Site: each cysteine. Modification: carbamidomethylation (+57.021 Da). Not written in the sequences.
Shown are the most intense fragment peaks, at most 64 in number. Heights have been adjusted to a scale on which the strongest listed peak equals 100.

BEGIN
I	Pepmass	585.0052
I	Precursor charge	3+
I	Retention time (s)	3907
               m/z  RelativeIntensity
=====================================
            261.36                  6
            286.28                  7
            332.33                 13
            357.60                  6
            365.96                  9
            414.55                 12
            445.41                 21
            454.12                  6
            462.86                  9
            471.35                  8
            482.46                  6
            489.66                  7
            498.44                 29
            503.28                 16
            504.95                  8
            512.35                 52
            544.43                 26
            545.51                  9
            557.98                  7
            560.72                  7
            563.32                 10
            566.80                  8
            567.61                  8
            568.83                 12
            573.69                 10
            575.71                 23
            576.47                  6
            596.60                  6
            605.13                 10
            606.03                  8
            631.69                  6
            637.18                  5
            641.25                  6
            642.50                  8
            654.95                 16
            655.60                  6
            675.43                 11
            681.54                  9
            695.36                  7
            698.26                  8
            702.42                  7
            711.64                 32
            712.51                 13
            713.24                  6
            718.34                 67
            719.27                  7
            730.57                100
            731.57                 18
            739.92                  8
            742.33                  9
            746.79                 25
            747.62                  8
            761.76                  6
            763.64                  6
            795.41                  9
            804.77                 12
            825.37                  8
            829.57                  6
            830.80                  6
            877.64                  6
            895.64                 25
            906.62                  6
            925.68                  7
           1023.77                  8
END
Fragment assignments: y2 (261.36); y3 (332.33); y6(2+) (365.96); y4 (445.41); b9(2+) (462.86); b5 (471.35); b10(2+) (512.35); y5 (544.43); y5 M+1 (545.51); b12(2+) (654.95); b7 (681.54); b13(2+) (711.64); y6 (730.57); y6 M+1 (731.57); y14(2+) (763.64); y7 (829.57); b9-H2O (906.62); b10 (1023.77)
Proposed peptide: KVSVGPLDQVWVIANK - secure
Formula: C81H133N21O22; Monoisotopic mass: 1751.9934 Da; Matched intensity: 42%; Bond coverage: 9 of 15; Protein: Tectonin beta-propeller repeat-containing protein 1 (Tecpr1, Q80VP0); Residues: 1085-1100; Neutral mass: 1751.994 Da; Order taken from the database: K1-V2, S3-G5, P6-L7, D8-Q9, N15-K16

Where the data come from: The sample derives from Mus musculus. The sample: run type: fraction series; material: brain; extract: whole proteome, in-gel tryptic digest; fraction: 4. Proteins were cut into peptides with trypsin. Acquired on LTQ Orbitrap with CID. Fragment m/z values are accurate only to about 0.5.